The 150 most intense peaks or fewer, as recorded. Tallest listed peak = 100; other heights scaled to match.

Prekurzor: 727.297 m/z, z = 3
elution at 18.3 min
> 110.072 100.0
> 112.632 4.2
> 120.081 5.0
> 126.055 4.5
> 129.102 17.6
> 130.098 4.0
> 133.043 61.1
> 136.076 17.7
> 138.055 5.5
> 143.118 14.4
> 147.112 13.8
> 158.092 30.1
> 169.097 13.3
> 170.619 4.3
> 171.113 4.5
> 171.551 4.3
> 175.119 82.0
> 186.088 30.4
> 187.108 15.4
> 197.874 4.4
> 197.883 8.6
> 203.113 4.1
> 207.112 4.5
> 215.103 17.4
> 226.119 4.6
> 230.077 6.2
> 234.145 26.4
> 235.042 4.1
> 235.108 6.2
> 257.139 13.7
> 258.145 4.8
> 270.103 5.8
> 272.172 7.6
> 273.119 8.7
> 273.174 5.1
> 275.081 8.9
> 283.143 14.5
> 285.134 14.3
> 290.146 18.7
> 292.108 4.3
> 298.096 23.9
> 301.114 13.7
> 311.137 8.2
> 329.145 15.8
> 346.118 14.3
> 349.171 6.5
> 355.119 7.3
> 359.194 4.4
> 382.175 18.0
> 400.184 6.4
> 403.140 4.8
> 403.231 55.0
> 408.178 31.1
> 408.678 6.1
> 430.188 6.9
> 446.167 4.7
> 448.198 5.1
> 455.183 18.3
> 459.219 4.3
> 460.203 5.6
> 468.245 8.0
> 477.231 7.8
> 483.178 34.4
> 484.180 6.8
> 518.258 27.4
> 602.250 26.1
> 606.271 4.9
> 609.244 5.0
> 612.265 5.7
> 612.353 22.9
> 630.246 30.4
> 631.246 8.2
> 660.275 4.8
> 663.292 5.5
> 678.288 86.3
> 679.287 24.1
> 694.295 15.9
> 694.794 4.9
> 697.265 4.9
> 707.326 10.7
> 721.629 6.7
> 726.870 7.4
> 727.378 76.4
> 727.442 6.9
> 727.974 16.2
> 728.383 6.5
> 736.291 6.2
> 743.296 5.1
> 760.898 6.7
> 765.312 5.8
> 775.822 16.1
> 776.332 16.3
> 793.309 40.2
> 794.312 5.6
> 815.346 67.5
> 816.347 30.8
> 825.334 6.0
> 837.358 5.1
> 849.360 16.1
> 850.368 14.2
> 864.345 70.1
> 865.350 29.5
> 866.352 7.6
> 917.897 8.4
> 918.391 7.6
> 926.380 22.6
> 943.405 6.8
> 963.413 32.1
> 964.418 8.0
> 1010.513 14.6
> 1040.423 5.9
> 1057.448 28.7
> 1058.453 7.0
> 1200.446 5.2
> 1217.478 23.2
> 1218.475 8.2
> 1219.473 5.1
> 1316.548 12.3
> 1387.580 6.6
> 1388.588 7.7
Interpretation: [Carbamidomethyl]-AGC[Carbamidomethyl]HFYAVC[Carbamidomethyl]NQHC[Carbamidomethyl]DIDR
Confidence in the match: moderate
Observed mass: 2178.869 Da
Peak annotations: 175.119 y1, 290.146 y2, 403.231 y3, 518.258 y4, 678.288 y5, 815.346 y6, 408.178 y6^2+, 943.405 y7, 1057.448 y8, 1217.478 y9, 609.244 y9^2+, 1316.548 y10, 1387.580 y11, 694.295 y11^2+, 775.822 y12^2+, 849.360 y13^2+, 917.897 y14^2+, 612.265 y14^3+, 186.088 b2, 346.118 b3, 483.178 b4, 630.246 b5, 793.309 b6, 864.345 b7, 963.413 b8, 273.119 y2-NH3, 660.275 y5-H2O, 926.380 y7-NH3, 1040.423 y8-NH3, 1200.446 y9-NH3, 743.296 b12-NH3^2+, 158.092 a2, 455.183 a4, 602.250 a5, 765.312 a6, 721.629 precursor-NH3^3+, 143.118 internal AV-CO, 171.113 internal AV, 207.112 internal YA-CO, 235.108 internal YA, 257.139 internal HF-CO, 270.103 internal C[Carbamidomethyl]H-CO, 275.081 internal C[Carbamidomethyl]N, 283.143 internal FY-CO, 285.134 internal HF, 298.096 internal C[Carbamidomethyl]H, 311.137 internal FY, 355.119 internal GC[Carbamidomethyl]H, 382.175 internal FYA, 403.140 internal C[Carbamidomethyl]NQ, 448.198 internal HFY, 110.072 immonium H, 120.081 immonium F, 133.043 immonium C(cam), 136.076 immonium Y, 408.678 y6^2+ 13C, 484.180 b4 13C, 631.246 b5 13C, 679.287 y5 13C, 694.794 y11^2+ 13C, 794.312 b6 13C, 816.347 y6 13C, 865.350 b7 13C, 866.352 b7 13C2, 918.391 y14^2+ 13C, 964.418 b8 13C, 1058.453 y8 13C, 1218.475 y9 13C, 1219.473 y9 13C2, 1388.588 y11 13C

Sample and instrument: The sample was sourced from Homo sapiens. Recorded for this sample: material: sputum. Protein digestion was performed with trypsin. Spectra were acquired on Q Exactive HF.